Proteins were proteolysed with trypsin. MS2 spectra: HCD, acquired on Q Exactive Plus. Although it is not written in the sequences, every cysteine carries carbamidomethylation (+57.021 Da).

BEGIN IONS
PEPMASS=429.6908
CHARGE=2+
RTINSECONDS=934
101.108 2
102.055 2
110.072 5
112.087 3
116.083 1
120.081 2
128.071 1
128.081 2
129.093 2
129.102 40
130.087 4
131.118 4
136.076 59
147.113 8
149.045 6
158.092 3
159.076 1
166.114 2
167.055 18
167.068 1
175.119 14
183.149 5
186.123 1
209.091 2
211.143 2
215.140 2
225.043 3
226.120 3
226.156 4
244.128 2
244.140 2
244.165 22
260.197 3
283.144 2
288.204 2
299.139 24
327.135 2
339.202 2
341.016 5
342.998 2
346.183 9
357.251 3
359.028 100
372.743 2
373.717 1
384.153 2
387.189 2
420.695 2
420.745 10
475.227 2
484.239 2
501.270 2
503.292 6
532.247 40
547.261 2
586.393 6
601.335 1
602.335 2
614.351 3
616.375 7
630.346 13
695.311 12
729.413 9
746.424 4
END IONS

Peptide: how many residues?
Residue count: 8.

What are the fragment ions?
mz,ion
175.119,y1 +R
346.183,y4 +GGG
475.227,y5 +E
532.247,y6 +G
695.311,y7 +Y
327.135,b2 +YY
384.153,b3 +G
158.092,y1-NH3
299.139,a2
102.055,immonium E
112.087,immonium R-NH3
136.076,immonium Y

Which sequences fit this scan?
YYGEGGGR
Certainty: secure

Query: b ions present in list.
b2 and b3.

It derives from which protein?
BAT2 N-terminal domain-containing protein (AXG93_4291s1000, A0A176VQG3), residues 1896 to 1903; number of other genes with the same peptide: 1.

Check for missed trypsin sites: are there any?
No missed cleavages.

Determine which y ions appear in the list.
y1, y4, y5, y6 and y7.